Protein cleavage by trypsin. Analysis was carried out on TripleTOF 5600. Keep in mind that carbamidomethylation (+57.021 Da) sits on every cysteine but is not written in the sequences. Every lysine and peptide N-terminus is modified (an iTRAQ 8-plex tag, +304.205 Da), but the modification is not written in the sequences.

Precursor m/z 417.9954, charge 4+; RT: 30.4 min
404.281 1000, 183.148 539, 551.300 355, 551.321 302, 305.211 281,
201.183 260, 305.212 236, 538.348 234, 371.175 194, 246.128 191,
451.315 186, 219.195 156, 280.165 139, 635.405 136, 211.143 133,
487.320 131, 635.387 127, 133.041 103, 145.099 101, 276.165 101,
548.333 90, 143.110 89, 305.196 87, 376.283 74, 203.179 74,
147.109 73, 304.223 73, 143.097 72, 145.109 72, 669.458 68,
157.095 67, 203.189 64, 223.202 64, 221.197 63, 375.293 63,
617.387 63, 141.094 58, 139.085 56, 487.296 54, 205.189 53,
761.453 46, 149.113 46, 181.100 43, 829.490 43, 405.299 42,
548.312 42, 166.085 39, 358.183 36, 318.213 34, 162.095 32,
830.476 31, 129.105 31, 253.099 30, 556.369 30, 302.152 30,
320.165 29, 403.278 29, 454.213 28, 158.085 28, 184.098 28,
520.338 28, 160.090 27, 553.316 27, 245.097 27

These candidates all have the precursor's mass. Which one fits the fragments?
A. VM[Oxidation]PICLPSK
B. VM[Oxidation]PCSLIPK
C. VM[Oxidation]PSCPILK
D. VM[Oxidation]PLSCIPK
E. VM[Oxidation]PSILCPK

It is A, VM[Oxidation]PICLPSK.

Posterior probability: 99%
Annotation: 133.041 = imm(C(cam)), 305.212 = tag ion, 371.175 = int PIC, 376.283 = a1, 404.281 = b1, 451.315 = y1, 487.320 = b2-CH4SO, 520.338 = y2-H2O, 538.348 = y2, 551.321 = b2, 617.387 = y3-H2O, 635.405 = y3, 761.453 = b4